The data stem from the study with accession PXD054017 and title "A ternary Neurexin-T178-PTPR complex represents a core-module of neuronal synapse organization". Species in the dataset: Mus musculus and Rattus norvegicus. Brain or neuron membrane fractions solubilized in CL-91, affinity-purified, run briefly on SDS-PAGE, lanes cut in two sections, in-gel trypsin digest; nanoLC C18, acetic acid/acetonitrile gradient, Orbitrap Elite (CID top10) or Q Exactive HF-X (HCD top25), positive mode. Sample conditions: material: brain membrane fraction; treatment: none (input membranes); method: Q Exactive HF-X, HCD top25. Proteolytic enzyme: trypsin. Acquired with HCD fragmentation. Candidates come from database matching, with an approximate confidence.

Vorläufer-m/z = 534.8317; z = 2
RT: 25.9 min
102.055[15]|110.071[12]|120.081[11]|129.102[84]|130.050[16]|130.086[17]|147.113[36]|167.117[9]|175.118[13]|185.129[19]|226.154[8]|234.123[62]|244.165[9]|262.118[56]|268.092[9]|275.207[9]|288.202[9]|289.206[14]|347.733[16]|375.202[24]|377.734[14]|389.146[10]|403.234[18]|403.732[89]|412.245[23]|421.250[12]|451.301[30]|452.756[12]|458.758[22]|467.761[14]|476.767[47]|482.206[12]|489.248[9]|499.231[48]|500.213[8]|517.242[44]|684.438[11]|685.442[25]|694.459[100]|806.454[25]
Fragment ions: 147.113 y1 | 244.165 y2 | 694.459 y6 | 347.733 y6 2+ | 262.118 b2 | 375.202 b3 | 129.102 y1-H2O | 130.086 y1-NH3 | 226.154 y2-H2O | 234.123 a2 | 451.301 int(PPKK) | 120.081 immonium F
Best hit: NFIPPKKPK - 0.99
Mods: none
Error: -0.3 ppm
Share of listed intensity explained: 44%
Backbone bonds with an ion: 4 of 8
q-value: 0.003
Precursor neutral mass: 1067.649 Da
Residues whose order the peaks leave open: N1-F2, P4-K7